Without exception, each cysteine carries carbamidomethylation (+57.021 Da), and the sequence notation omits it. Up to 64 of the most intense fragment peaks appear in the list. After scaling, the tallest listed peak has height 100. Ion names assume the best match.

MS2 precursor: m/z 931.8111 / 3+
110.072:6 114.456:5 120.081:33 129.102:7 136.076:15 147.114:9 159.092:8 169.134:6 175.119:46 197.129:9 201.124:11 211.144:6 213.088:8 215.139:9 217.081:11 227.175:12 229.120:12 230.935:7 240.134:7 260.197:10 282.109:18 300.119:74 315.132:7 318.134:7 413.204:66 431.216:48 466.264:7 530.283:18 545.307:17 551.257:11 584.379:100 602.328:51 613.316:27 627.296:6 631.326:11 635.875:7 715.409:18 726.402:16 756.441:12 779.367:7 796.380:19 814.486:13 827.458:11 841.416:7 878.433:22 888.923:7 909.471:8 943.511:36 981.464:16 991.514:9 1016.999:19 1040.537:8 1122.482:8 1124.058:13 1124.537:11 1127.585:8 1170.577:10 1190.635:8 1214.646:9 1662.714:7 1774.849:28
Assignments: 175.119 -> y1 +R; 545.307 -> y5; 602.328 -> y6 +G; 715.409 -> y7 +L; 814.486 -> y8 +V; 943.511 -> y9 +E; 827.458 -> y16 2+; 627.296 -> b12 2+; 318.134 -> b6-H2O 2+; 1122.482 -> b11-H2O; 981.464 -> b19-H2O 2+; 315.132 -> int(AQD); 110.072 -> H immonium
Peptide: NLCGHATALDSLIAQDAVEVLGGLAER, probability 0.90
Modified residues: only the fixed ones | Elemental formula: C118H197N35O41S | Calculated monoisotopic mass: 2792.4127 Da | Mass error: -0.4 ppm | Matched intensity: 23% | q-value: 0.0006 | From protein: Armadillo/beta-catenin-like repeat (Tb10.61.2450, Q388H0) | Organism: Trypanosoma brucei

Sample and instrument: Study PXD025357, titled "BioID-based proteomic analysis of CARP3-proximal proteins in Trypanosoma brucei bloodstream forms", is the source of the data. Species of origin: Trypanosoma brucei. Recorded for this sample: material: cells; time: bloodstream form. The digest was prepared with trypsin. Instrument of acquisition: Q Exactive. These are deconvoluted peaks, so an ion of higher charge, the precursor included, can appear at its 1+ m/z.